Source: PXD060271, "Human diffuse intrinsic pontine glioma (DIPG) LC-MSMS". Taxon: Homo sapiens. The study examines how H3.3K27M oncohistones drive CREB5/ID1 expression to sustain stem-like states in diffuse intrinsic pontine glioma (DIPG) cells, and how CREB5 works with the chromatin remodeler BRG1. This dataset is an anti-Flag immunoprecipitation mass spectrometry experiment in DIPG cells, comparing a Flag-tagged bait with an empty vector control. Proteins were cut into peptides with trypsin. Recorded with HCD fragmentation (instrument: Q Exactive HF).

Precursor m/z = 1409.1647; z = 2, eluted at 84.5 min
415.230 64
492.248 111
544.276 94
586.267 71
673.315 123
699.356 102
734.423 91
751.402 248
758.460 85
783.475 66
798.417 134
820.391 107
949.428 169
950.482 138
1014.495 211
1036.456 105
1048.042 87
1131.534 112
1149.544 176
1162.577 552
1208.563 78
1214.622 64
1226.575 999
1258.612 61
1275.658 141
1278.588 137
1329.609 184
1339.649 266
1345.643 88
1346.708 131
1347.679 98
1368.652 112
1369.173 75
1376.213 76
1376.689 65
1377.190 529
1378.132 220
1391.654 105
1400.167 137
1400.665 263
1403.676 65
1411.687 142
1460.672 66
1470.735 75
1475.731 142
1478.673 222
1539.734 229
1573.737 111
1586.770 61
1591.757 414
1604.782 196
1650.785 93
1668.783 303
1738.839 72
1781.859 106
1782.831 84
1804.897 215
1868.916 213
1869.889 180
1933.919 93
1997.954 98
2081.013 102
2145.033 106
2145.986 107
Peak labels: 586.267 y4+; 699.356 y5+ +L; 798.417 y6+ +V; 1014.495 y8+ +TD; 1226.575 y10+ +PD; 1339.649 y11+ +L; 1539.734 y13+ +EA; 1668.783 y14+ +E; 1781.859 y15+ +I; 1868.916 y16+ +S; 1997.954 y17+ +E; 2145.033 y18+ +F; 415.230 b4+; 544.276 b5+ +E; 673.315 b6+ +E; 820.391 b7+ +F; 949.428 b8+ +E; 1036.456 b9+ +S; 1149.544 b10+ +I; 1278.588 b11+ +E; 1478.673 b13+ +EA; 1591.757 b14+ +L; 734.423 y6-CH4SO+; 1162.577 y10-CH4SO+; 1208.563 y10-H2O+; 1275.658 y11-CH4SO+; 1346.708 y12-CH4SO+; 1604.782 y14-CH4SO+; 1650.785 y14-H2O+; 1804.897 y16-CH4SO+; 2081.013 y18-CH4SO+; 1131.534 b10-H2O+; 1460.672 b13-H2O+; 1573.737 b14-H2O+; 1400.167 parent-H2O++; 1400.665 parent-NH3++
Suggested sequence: GTKQEEFESIEEALPDTDVLYM[Oxidation]TR - secure
Modified residues: oxidation on M22; Monoisotopic mass: 2816.3062 Da; Source protein: Multifunctional protein CAD (CAD, P27708); Protein positions: 2123-2146; Taxon: Homo sapiens; Precursor neutral mass: 2816.315 Da